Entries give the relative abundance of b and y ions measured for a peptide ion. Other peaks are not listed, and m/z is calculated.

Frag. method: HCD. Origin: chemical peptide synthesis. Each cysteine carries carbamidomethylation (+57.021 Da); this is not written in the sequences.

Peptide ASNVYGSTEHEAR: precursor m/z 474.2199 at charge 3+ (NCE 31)
159.076 14% <b2>
175.119 6% <y1>
246.156 11% <y2>
256.632 4% <y4(2+)>
273.119 17% <b3>
321.154 2% <y5(2+)>
371.678 6% <y6(2+)>
372.188 7% <b4>
375.199 8% <y3>
415.194 13% <y7(2+)>
443.704 60% <y8(2+)>
512.258 16% <y4>
525.236 100% <y9(2+)>
574.770 16% <y10(2+)>
623.770 3% <b12(2+)>
631.792 7% <y11(2+)>
641.300 9% <y5>
675.308 5% <y12(2+)>
742.348 10% <y6>
829.380 10% <y7>
886.401 33% <y8>
1049.465 16% <y9>

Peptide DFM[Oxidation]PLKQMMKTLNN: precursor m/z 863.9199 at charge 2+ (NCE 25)
133.061 48% <y1>
247.104 96% <y2>
263.103 26% <b2>
360.188 27% <y3>
410.138 100% <b3>
461.235 61% <y4>
589.330 45% <y5>
620.275 40% <b5>
659.354 64% <y11(2+)>
684.330 61% <b11(2+)>
732.872 44% <y12(2+)>
740.872 74% <b12(2+)>
979.470 36% <y8>
1007.469 36% <b8>
1138.509 41% <b9>
1317.702 61% <y11>

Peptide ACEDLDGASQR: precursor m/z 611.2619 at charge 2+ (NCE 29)
175.119 13% <y1>
232.075 62% <b2>
303.178 5% <y2>
361.118 10% <b3>
390.210 20% <y3>
476.145 21% <b4>
518.268 65% <y5>
575.743 27% <y10(2+)>
633.295 70% <y6>
746.379 39% <y7>
861.406 56% <y8>
990.449 100% <y9>

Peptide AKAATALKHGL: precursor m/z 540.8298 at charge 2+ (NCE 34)
132.102 1% <y1>
189.123 4% <y2>
200.139 65% <b2>
271.176 32% <b3>
326.182 83% <y3>
342.214 11% <b4>
370.227 4% <y7(2+)>
405.745 3% <y8(2+)>
441.264 14% <y9(2+)>
443.261 6% <b5>
446.772 8% <b9(2+)>
454.277 28% <y4>
475.283 4% <b10(2+)>
505.311 31% <y10(2+)>
514.298 4% <b6>
567.361 17% <y5>
627.382 8% <b7>
638.398 27% <y6>
739.446 37% <y7>
755.477 7% <b8>
810.483 46% <y8>
881.520 100% <y9>
892.536 2% <b9>

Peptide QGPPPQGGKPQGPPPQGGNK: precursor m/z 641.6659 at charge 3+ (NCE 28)
147.113 2% <y1>
186.087 8% <b2>
261.156 1% <y2>
283.140 18% <b3>
375.199 1% <y4>
380.193 2% <b4>
397.711 6% <y8(2+)>
426.222 2% <y9(2+)>
472.751 2% <b10(2+)>
477.246 6% <b5>
538.778 26% <y11(2+)>
600.310 3% <y6>
631.336 9% <y13(2+)>
659.847 34% <y14(2+)>
697.363 8% <y7>
723.876 6% <y15(2+)>
772.402 100% <y16(2+)>
794.416 9% <y8>
820.929 75% <y17(2+)>
847.442 2% <b9>
851.437 11% <y9>
869.455 31% <y18(2+)>
888.942 2% <b19(2+)>
897.966 6% <y19(2+)>
1076.548 7% <y11>

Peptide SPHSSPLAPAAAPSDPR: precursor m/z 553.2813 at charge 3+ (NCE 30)
175.119 5% <y1>
185.092 2% <b2>
272.172 100% <y2>
286.145 10% <y5(2+)>
297.138 3% <b6(2+)>
321.664 2% <y6(2+)>
322.151 1% <b3>
389.198 6% <b8(2+)>
409.183 2% <b4>
437.725 17% <b9(2+)>
441.227 10% <y9(2+)>
473.243 14% <b10(2+)>
474.231 3% <y4>
496.215 4% <b5>
508.762 8% <b11(2+)>
571.283 36% <y5>
642.321 10% <y6>
706.352 8% <b7>
713.358 14% <y7>
737.376 1% <y15(2+)>
742.362 2% <b16(2+)>
777.389 29% <b8>
784.395 7% <y8>
881.448 8% <y9>
945.479 3% <b10>
1016.516 2% <b11>
1087.553 2% <b12>

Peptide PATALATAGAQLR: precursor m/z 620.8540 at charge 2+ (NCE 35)
169.097 58% <b2>
175.119 20% <y1>
270.145 44% <b3>
288.203 5% <y2>
341.182 51% <b4>
416.262 2% <y3>
454.266 16% <b5>
487.299 4% <y4>
525.303 7% <b6>
544.320 30% <y5>
615.357 31% <y6>
626.351 1% <b7>
716.405 64% <y7>
787.442 100% <y8>
825.446 2% <b10>
900.526 49% <y9>
953.505 2% <b11>
971.563 29% <y10>
1072.611 36% <y11>
1143.648 15% <y12>

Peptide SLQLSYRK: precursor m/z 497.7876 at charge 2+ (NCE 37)
147.113 100% <y1>
201.123 43% <b2>
277.158 16% <y4(2+)>
303.214 14% <y2>
329.182 16% <b3>
466.277 20% <y3>
553.309 59% <y4>
666.393 56% <y5>
794.452 64% <y6>

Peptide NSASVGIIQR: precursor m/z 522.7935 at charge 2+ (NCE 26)
175.119 6% <y1>
202.082 50% <b2>
273.119 27% <b3>
303.178 7% <y2>
343.221 3% <y6(2+)>
360.151 10% <b4>
386.737 2% <y7(2+)>
416.262 19% <y3>
422.256 1% <y8(2+)>
459.220 1% <b5>
465.772 1% <y9(2+)>
516.241 1% <b6>
529.346 11% <y4>
586.367 100% <y5>
629.325 1% <b7>
685.436 35% <y6>
772.468 80% <y7>
843.505 53% <y8>
930.537 3% <y9>

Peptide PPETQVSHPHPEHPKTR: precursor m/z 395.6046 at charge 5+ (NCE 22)
175.119 2% <y1>
195.113 4% <b2>
251.161 80% <y4(2+)>
276.167 6% <y2>
288.828 50% <y7(3+)>
319.690 7% <y5(2+)>
324.155 8% <b3>
366.865 16% <y9(3+)>
370.849 10% <b10(3+)>
404.262 6% <y3>
412.551 20% <y10(3+)>
425.203 15% <b4>
432.738 39% <y7(2+)>
441.562 100% <y11(3+)>
474.585 100% <y12(3+)>
491.901 20% <b13(3+)>
517.271 2% <y13(3+)>
549.794 50% <y9(2+)>
550.953 8% <y14(3+)>
553.262 31% <b5>
555.770 11% <b10(2+)>
618.323 3% <y10(2+)>
661.839 3% <y11(2+)>
668.818 7% <b12(2+)>
739.362 2% <b7>
864.469 13% <y7>